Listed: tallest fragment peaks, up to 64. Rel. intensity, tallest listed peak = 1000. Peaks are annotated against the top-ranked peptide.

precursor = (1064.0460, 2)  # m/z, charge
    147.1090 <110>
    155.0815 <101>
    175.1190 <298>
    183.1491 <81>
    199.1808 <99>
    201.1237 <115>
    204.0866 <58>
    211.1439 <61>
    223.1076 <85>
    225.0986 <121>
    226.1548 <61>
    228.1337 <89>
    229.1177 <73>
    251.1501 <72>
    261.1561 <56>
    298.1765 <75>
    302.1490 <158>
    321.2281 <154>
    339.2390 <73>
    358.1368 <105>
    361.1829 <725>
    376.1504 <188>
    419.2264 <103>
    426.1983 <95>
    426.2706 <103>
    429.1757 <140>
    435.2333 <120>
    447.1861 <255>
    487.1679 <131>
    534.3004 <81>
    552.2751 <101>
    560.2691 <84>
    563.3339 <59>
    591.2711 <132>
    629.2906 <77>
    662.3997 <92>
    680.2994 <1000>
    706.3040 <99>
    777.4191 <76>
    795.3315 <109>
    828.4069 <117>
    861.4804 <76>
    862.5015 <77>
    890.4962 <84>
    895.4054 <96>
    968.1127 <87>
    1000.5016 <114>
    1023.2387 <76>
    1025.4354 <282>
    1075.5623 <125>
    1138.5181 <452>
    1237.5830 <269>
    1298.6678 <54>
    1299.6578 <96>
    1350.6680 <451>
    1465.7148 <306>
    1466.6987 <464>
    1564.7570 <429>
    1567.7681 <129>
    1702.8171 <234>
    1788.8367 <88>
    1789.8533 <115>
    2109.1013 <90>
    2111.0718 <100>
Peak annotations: {"y1+": 175.1190, "y3+": 361.1829, "y6+": 680.2994, "y7+": 795.3315, "y9+": 1025.4354, "y10+": 1138.5181, "y11+": 1237.5830, "y12+": 1350.6680, "y13+": 1465.7148, "y14+": 1564.7570, "y16+": 1788.8367, "b2+": 226.1548, "b3+": 339.2390, "b4+": 426.2706, "b5+": 563.3339, "b6+": 662.3997, "b7+": 777.4191, "b8+": 890.4962, "b3-H2O+": 321.2281, "internal PL-CO": 183.1491, "internal LS": 201.1237, "internal PL": 211.1439, "internal SH": 225.0986, "internal DL": 229.1177, "internal PLS": 298.1765, "internal PLSH": 435.2333, "internal PLSHV": 534.3004, "y16+ M+1": 1789.8533}
Leading candidate: KPLSHVDLVIMVDGFDGER (prob. 99%)
PTMs: none | Chemical formula: C94H151N25O29S | Calculated mass: 2126.0830 Da | Explained intensity: 58% | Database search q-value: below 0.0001 | Species: Schistosoma mansoni | Observed mass: 2126.077 Da | Order taken from the database: K1-P2, M11-V12, G14-D16, G17-E18

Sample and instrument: Sample from Schistosoma mansoni. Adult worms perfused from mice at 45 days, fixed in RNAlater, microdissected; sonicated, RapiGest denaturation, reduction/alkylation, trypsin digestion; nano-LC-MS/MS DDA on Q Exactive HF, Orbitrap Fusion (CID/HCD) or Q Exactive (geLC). Sample details: material: male head; time: adult, 45 days after mouse infection; sex: male. Proteins were subjected to digestion with trypsin.